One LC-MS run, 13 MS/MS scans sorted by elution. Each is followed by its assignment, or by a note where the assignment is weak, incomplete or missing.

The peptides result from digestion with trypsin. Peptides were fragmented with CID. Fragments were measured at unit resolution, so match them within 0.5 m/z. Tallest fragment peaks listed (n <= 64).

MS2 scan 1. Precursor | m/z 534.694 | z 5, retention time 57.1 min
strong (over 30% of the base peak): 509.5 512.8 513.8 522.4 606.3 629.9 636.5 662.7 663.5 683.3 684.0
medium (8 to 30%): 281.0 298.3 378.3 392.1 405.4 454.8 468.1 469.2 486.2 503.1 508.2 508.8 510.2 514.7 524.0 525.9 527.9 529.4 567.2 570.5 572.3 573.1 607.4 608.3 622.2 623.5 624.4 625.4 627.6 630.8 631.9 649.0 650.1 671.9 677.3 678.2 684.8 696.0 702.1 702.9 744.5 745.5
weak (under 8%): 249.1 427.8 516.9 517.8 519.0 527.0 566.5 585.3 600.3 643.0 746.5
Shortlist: unidentified

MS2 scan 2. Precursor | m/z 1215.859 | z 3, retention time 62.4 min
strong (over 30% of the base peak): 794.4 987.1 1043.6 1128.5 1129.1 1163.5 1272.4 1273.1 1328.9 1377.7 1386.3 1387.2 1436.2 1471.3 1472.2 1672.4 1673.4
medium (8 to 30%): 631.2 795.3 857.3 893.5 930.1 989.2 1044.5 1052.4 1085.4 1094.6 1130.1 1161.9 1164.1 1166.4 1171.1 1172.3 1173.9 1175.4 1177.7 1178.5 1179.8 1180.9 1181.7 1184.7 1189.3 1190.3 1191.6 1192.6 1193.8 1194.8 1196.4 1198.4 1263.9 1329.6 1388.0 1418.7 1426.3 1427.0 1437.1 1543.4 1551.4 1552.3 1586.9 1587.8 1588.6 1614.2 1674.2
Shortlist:
1. NGEGDAC[Carbamidomethyl]AVDIDGDGILNERDNC[Carbamidomethyl]QYVYNVDQR as its M+1 isotope | possible
2. NGEGDAC[Carbamidomethyl]AVDIDGDGILN[Deamidated]ERDNC[Carbamidomethyl]QYVYNVDQR | unlikely
3. NGEGDAC[Carbamidomethyl]AVDIDGDGILNERDN[Deamidated]C[Carbamidomethyl]QYVYNVDQR | unlikely
What each peak is, assuming the first: 1386.3 [y23^2+] | 1272.4 [y21^2+] | 987.1 [y15^2+] | 794.4 [y6] | 1328.9 [y22^2+] | 1128.5 [y18^2+] | 1043.6 [y16^2+] | 1471.3 [y25^2+] | 1586.9 [y27^2+] | 1551.4 [y26^2+] | 1184.7 [y9] | 857.3 [b9-NH3] | 1426.3 [b26^2+] | 989.2 [b10] | 930.1 [y14^2+] | 795.3 [y6 isotope] | 631.2 [y5] | 893.5 [y7] | 1614.2 [b29^2+]

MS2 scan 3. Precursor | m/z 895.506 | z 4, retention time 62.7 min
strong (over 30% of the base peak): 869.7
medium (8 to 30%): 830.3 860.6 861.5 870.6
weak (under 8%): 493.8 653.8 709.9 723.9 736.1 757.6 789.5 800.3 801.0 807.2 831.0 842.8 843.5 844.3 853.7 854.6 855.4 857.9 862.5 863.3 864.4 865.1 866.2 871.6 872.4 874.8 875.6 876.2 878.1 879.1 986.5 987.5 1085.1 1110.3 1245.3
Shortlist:
1. [Carbamidomethyl]-IGGIGTVPVGRVETGVLKPGMVVTFAPVNVTTEVK | unlikely
2. IGGIGTVPVGRVETGVLKPGM[Carbamidomethyl]VVTFAPVNVTTEVK | unlikely
The peaks do not settle the modification site.
What each peak is, assuming the first: 986.5 [y9] | 872.4 [y8-NH3]

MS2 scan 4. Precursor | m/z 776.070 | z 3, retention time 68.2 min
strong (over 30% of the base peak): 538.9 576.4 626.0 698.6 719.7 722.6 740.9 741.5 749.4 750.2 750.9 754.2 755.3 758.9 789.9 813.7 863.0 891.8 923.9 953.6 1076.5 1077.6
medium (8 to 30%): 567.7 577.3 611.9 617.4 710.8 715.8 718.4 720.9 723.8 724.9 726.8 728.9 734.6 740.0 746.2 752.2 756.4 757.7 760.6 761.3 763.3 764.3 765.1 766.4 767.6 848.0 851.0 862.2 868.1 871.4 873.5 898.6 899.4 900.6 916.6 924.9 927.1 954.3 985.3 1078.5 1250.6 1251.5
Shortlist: not identified

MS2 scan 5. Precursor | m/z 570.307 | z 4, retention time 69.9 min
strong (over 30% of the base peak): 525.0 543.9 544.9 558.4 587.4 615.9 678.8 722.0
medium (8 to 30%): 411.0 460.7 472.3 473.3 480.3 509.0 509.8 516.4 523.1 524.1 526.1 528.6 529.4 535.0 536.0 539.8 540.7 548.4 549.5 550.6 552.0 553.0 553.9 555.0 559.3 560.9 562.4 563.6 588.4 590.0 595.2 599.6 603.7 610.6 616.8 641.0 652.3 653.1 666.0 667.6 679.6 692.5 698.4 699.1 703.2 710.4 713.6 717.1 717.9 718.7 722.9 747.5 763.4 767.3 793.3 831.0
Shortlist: no reliable match

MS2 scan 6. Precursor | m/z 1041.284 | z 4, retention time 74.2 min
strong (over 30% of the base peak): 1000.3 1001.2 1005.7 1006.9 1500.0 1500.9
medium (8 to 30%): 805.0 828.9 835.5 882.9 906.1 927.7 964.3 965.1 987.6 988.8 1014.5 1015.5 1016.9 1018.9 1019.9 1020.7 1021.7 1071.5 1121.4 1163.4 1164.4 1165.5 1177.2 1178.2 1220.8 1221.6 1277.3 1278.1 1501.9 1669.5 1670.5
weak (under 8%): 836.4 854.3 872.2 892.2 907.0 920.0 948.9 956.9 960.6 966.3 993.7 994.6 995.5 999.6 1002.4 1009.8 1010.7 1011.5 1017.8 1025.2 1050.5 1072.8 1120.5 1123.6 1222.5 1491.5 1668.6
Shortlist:
1. C[Carbamidomethyl]RC[Carbamidomethyl]TNTISGIPFNSISLVNVYRPGVHC[Carbamidomethyl]ADVEVIATLK as its M+1 isotope | probable
Molecular formula: C180H294N52O55S3
Intensity explained: 27%
Bond coverage: 9 of 36
What each peak is: 1000.3 [y27^3+] | 1500.0 [y27^2+] | 1163.4 [b10] | 1071.5 [y19^2+] | 1164.4 [b10 isotope] | 1220.8 [y22^2+] | 1014.5 [y18^2+] | 1277.3 [b22^2+ or y23^2+] | 987.6 [y9] | 805.0 [b14^2+ or y15^2+] | 882.9 [y16^2+] | 1177.2 [y21^2+] | 1120.5 [y20^2+] | 1050.5 [b9]

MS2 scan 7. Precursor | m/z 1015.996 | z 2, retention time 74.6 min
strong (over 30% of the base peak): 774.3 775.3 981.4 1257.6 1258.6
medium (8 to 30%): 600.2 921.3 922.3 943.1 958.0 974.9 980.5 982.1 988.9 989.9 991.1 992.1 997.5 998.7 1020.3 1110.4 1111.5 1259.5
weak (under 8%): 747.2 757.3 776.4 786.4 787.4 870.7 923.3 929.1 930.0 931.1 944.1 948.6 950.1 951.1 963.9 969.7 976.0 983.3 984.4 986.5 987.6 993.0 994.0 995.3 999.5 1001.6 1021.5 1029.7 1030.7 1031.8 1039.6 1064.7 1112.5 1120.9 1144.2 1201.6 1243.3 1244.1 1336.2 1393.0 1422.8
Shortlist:
1. [Carbamidomethyl]-FLLDHQGELFPSTDAQGV | unlikely
What each peak is: 774.3 [y8] | 1257.6 [b10] | 1258.6 [b10 isotope] | 775.3 [y8 isotope] | 1110.4 [b9] | 921.3 [y9] | 1111.5 [b9 isotope] | 980.5 [b8-NH3] | 997.5 [b8] | 922.3 [y9 isotope] | 757.3 [y8-NH3]

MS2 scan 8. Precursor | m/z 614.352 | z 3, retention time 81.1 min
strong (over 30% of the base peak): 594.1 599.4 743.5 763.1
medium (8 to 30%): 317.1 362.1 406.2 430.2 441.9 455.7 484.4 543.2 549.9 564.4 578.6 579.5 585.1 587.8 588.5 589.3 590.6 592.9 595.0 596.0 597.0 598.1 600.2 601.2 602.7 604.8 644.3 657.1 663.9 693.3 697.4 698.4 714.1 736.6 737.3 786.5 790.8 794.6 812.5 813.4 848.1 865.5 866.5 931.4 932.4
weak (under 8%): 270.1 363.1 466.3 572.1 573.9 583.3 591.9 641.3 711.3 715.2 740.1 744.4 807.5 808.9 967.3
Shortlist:
1. [Carbamidomethyl]-VLVC[Carbamidomethyl]GAGPVGMVTLLVAK | possible
What each peak is: 599.4 [b12^2+] | 763.1 [b15^2+] | 743.5 [y7] | 455.7 [b9^2+] | 812.5 [b16^2+] | 786.5 [y16^2+] | 644.3 [y6] | 592.9 [y12^2+] | 484.4 [b10^2+] | 564.4 [y11^2+] | 549.9 [b11^2+] | 931.4 [y9] | 714.1 [b7] | 317.1 [y3] | 736.6 [y15^2+] | 543.2 [y5] | 657.1 [b6 or y14^2+] | 932.4 [y9 isotope] | 430.2 [y4] | 848.1 [b17^2+] | 270.1 [b2] | 466.3 [y9^2+] | 715.2 [b7 isotope] | 744.4 [y7 isotope] | 967.3 [b10]

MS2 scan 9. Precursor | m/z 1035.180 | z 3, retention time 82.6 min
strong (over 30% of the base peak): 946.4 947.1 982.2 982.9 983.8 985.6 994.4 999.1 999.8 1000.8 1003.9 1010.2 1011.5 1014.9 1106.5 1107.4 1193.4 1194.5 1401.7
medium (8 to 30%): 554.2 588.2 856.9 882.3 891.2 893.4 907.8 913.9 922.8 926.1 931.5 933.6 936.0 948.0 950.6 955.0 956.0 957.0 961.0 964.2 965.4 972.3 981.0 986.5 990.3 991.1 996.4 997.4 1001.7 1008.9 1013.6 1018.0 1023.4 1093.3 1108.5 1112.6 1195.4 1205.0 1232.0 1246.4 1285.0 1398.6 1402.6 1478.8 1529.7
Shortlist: none found

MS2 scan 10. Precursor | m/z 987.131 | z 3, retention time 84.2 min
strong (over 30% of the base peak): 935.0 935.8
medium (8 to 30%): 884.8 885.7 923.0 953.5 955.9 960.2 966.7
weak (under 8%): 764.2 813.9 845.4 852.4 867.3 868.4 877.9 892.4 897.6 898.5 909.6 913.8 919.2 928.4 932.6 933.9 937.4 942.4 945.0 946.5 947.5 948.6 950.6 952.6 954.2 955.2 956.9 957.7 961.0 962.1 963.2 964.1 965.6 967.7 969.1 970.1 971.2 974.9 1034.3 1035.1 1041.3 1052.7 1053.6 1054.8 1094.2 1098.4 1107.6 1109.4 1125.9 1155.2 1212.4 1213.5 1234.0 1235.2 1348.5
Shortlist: no confident match

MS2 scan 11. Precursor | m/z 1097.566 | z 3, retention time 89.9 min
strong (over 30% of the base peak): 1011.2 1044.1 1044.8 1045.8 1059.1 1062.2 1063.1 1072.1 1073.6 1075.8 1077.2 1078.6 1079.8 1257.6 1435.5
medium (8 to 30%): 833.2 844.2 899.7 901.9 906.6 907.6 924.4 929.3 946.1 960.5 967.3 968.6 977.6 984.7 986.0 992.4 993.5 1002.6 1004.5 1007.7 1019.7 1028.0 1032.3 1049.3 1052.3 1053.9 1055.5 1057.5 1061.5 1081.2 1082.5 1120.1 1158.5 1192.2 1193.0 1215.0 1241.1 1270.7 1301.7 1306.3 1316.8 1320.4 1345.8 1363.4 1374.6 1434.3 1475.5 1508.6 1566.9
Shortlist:
1. VAVC[Carbamidomethyl]DIPPRGLNMAATFLGNNTAIQELFTR as its M+1 isotope | probable
Molecular formula: C144H233N41O43S2
Intensity explained: 11%
Bond coverage: 6 of 29
What each peak is: 1078.6 [y9] | 960.5 [y8-NH3] | 1434.3 [b27^2+] | 1316.8 [y24^2+] | 907.6 [b17^2+] | 1061.5 [y9-NH3] | 977.6 [y8] | 906.6 [y7]

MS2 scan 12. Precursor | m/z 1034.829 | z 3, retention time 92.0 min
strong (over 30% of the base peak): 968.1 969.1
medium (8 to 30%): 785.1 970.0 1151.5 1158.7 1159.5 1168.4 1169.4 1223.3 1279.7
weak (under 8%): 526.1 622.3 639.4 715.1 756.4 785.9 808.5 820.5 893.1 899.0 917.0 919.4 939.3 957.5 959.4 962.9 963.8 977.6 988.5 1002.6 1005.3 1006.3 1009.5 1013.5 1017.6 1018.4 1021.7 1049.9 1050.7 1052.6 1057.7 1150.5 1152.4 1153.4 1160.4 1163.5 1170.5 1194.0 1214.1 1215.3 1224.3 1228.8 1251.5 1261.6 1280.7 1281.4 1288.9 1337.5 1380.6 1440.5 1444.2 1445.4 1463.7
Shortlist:
1. [Carbamidomethyl]-SDLFQEDLYPPTAGPDPALTAEEWLGGR | unlikely
What each peak is: 968.1 [y19^2+] | 1168.4 [b9] | 1169.4 [b9 isotope] | 785.1 [y15^2+] | 1151.5 [b9-NH3] | 820.5 [y16^2+] | 1152.4 [b9-NH3 isotope] | 1018.4 [y9] | 1463.7 [b12] | 756.4 [y14^2+] | 1150.5 [b9-H2O]

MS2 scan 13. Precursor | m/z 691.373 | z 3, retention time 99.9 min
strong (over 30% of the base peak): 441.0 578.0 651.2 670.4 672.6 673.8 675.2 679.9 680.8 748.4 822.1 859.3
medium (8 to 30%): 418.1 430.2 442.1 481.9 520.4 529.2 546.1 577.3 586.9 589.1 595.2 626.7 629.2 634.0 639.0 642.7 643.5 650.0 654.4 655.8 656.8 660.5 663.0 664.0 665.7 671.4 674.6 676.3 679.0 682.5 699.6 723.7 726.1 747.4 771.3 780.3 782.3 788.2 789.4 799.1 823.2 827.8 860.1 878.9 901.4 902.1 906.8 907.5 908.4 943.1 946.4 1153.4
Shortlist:
1. [Carbamidomethyl]-DSGLFGIPLTILLEQDQR | likely
What each peak is: 822.1 [y14^2+] | 748.4 [y13^2+] | 675.2 [y5] | 546.1 [y4] | 577.3 [b5 or b11-H2O^2+] | 418.1 [y3] | 642.7 [b12^2+] | 699.6 [b13^2+] | 430.2 [b4] | 747.4 [b7] | 771.3 [y6-NH3] | 827.8 [b15^2+] | 901.4 [y7] | 788.2 [y6]